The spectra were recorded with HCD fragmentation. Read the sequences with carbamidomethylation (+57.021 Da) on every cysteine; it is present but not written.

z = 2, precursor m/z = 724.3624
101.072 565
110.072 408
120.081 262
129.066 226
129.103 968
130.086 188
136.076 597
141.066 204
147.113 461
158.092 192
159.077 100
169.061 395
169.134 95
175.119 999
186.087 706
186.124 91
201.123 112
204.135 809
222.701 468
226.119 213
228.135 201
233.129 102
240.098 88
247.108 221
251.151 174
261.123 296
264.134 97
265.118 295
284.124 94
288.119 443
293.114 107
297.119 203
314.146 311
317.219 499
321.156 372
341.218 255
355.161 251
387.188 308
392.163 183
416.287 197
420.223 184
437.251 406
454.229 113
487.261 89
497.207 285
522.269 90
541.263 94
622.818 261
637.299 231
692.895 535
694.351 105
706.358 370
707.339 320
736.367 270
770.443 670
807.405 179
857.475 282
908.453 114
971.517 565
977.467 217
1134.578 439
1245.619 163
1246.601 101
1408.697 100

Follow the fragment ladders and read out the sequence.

Precursor m/z 724.3624 at 2+ works out to 1446.710 Da neutral mass.

y ions read from the C-terminal end; the starting point is water plus a proton (19.018):
y1 147.113: +128.095 = K
y2 204.135: +57.022 = G
y3 317.219: +113.084 = L/I
y4 416.287: +99.068 = V
y ion 770.443: +354.156 = a gap that this step does not resolve
y ion 857.475: +87.032 = S
y ion 971.517: +114.042 = N
y ion 1134.578: +163.061 = Y
Beyond the last y ion, up to the whole peptide (MH+): 313.14 = a gap that this step does not resolve

The b ions, taken from the N-terminus, build up from a proton (1.007):
b2 186.087: +185.080 = a gap consistent with A + N, or G + Q
b3 314.146: +128.059 = Q

The steps fix [185.080 Da]QYNS[354.156 Da]VLGK, where a mass stands for residues that they leave open. Leu and Ile weigh the same, so both are written L.

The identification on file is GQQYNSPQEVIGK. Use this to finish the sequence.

185.080 = GQ (calculated 185.080)
354.156 = PQE (calculated 354.154)
Peptide mass: 1446.710 Da (calculated).

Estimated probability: 99%
Identified fragments:
* 147.113 = y1
* 204.135 = y2
* 317.219 = y3
* 416.287 = y4
* 770.443 = y7
* 857.475 = y8
* 971.517 = y9
* 1134.578 = y10
* 186.087 = b2
* 314.146 = b3
* 129.103 = y1-18
* 130.086 = y1-17
* 186.124 = y2-18
* 1245.619 = y11-17
* 622.818 = y11-18^2+
* 169.061 = b2-17
* 297.119 = b3-17
* 158.092 = a2
* 355.161 = int(PQE)
* 454.229 = int(PQEV)
* 101.072 = imm Q
* 136.076 = imm Y